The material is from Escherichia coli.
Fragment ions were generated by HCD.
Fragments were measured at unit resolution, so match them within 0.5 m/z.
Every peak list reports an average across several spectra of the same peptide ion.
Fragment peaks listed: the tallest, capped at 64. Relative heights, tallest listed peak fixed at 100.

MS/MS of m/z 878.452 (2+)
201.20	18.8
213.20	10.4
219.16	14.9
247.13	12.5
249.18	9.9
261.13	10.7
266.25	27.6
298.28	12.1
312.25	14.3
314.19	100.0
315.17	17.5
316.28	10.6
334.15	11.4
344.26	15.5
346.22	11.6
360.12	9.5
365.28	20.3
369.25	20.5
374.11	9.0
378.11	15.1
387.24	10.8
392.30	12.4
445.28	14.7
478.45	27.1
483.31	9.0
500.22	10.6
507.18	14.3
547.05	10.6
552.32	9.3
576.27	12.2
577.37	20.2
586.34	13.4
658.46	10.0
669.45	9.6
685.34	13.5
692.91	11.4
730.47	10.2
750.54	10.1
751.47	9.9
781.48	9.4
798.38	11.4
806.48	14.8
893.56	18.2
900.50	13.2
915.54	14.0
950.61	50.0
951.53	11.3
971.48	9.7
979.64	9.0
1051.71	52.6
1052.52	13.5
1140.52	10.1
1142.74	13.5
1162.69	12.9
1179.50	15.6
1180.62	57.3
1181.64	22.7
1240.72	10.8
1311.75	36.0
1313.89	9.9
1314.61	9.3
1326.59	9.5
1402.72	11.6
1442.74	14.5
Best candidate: VVDMMETGSNDVL(+6)VIK, 99%
Modified residues: a heavy SILAC label on L13
Matched intensity: 46%
Bonds covered: 8 of 15
Protein: Ribosome maturation factor RimM (rimM, P0A7X6)
Protein positions: 127-142
Protein's organism: Escherichia coli
Order not shown by the fragments: V1-D3, S9-D11, L13-K16
Matched peaks: 478.45 is y4, 577.37 is y5, 893.56 is y8, 950.61 is y9, 1051.71 is y10, 1180.62 is y11, 1311.75 is y12, 1442.74 is y13, 314.19 is b3, 445.28 is b4, 576.27 is b5, 1179.50 is b11, 1162.69 is y11-H2O, 806.48 is y7 or b7, 951.53 is y9+i, 1052.52 is y10+i, 1181.64 is y11+i